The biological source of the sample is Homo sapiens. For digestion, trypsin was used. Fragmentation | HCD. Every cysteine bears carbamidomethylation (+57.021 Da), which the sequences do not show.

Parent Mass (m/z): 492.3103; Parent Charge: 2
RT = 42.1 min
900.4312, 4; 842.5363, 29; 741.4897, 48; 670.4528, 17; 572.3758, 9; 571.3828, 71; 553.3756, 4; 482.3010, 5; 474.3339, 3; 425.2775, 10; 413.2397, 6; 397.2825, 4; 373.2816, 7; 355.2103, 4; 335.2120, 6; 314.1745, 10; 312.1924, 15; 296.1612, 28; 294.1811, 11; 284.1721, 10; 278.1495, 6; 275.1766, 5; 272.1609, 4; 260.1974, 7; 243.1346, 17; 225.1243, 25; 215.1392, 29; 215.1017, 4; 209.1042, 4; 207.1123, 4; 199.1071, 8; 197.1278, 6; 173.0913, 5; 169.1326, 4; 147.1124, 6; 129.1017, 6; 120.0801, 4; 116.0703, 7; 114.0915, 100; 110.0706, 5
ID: [Acetyl]-VTAVPTLLK, 99%
Molecular formula: C46H82N10O13
Monoisotopic mass: 982.6063 Da
Error: -0.2 ppm
Protein match: Thioredoxin domain-containing protein 17 (TXNDC17, Q9BRA2)
Position in protein: 90-98
Organism: Homo sapiens
Annotated peaks:
| m/z | ion |
|---|---|
| 147.1124 | y1 |
| 260.1974 | y2 |
| 373.2816 | y3 |
| 474.3339 | y4 |
| 571.3828 | y5 |
| 670.4528 | y6 |
| 741.4897 | y7 |
| 842.5363 | y8 |
| 243.1346 | b2 |
| 314.1745 | b3 |
| 413.2397 | b4 |
| 129.1017 | y1-H2O |
| 553.3756 | y5-H2O |
| 225.1243 | b2-H2O |
| 296.1612 | b3-H2O |
| 114.0915 | a1 |
| 215.1392 | a2 |
| 169.1326 | int. VP-CO |
| 173.0913 | int. TA |
| 197.1278 | int. VP |
| 199.1071 | int. PT |
| 272.1609 | int. TAV |
| 294.1811 | int. PTL-H2O |
| 312.1924 | int. PTL |
| 425.2775 | int. PTLL |